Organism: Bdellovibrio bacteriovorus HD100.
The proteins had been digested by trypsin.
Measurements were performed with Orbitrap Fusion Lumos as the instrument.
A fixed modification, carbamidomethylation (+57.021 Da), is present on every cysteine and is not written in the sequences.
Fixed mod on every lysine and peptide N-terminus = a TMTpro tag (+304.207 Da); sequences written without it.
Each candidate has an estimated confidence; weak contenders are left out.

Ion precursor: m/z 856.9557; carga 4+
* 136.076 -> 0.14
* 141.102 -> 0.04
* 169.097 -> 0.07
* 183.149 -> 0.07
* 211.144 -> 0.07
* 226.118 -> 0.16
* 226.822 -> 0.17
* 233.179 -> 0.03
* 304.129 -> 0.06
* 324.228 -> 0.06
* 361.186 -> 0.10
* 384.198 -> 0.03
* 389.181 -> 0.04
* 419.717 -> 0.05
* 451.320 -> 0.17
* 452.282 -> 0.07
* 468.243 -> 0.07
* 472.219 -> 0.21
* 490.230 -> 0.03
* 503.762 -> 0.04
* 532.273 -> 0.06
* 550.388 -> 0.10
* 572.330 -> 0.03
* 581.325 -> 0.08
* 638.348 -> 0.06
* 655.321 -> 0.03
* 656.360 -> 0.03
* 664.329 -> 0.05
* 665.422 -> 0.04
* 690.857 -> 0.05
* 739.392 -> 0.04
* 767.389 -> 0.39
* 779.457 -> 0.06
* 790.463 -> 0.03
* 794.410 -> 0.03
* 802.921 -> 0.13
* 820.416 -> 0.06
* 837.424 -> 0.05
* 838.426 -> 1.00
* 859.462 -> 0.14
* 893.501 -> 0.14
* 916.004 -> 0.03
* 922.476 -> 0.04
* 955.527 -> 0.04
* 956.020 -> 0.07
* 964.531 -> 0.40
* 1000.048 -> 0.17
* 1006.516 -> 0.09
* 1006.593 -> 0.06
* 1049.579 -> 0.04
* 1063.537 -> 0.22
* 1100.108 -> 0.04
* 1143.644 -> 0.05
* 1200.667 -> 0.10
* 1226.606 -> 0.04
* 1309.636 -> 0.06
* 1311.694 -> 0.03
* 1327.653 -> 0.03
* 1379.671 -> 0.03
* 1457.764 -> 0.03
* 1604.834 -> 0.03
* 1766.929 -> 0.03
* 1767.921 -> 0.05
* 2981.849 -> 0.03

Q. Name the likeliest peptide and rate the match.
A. FEGEAPAGYTVAPILFEQGHLNNDVK, very strong, 99%

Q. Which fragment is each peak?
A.
m/z 136.076: immonium Y
m/z 141.102: internal AP-CO
m/z 169.097: internal AP
m/z 183.149: internal PI-CO
m/z 211.144: internal PI
m/z 226.118: internal PAG
m/z 324.228: internal PIL
m/z 389.181: internal PAGY
m/z 451.320: y1+
m/z 452.282: b1+
m/z 490.230: internal PAGYT
m/z 550.388: y2+
m/z 572.330: y7++
m/z 581.325: b2+
m/z 638.348: b3+
m/z 739.392: a4+
m/z 767.389: b4+
m/z 779.457: y4+
m/z 794.410: y11-NH3++
m/z 802.921: y11++
m/z 820.416: b5-H2O+
m/z 838.426: b5+
m/z 859.462: y12++
m/z 893.501: y5+
m/z 916.004: y13++
m/z 955.527: y14-H2O++
m/z 956.020: y14-NH3++
m/z 964.531: y14++
m/z 1000.048: y15++
m/z 1006.516: b7+
m/z 1006.593: y6+
m/z 1049.579: y16++
m/z 1063.537: b8+
m/z 1100.108: y17++
m/z 1143.644: y7+
m/z 1200.667: y8+
m/z 1226.606: b9+
m/z 1309.636: b10-H2O+
m/z 1311.694: y9-NH3+
m/z 1327.653: b10+
m/z 1457.764: y10+
m/z 1604.834: y11+

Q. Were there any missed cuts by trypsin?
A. No site was missed.

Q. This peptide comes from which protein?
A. Trypsin (Bd0629, Q6MQ55), residues 130 to 155.

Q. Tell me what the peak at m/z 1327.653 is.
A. At m/z 1327.653: b10+, corresponding to the first 10 residues (FEGEAPAGYT), charge 1+.

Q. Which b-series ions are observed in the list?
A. b1, b2, b3, b4, b5, b7, b8, b9 and b10.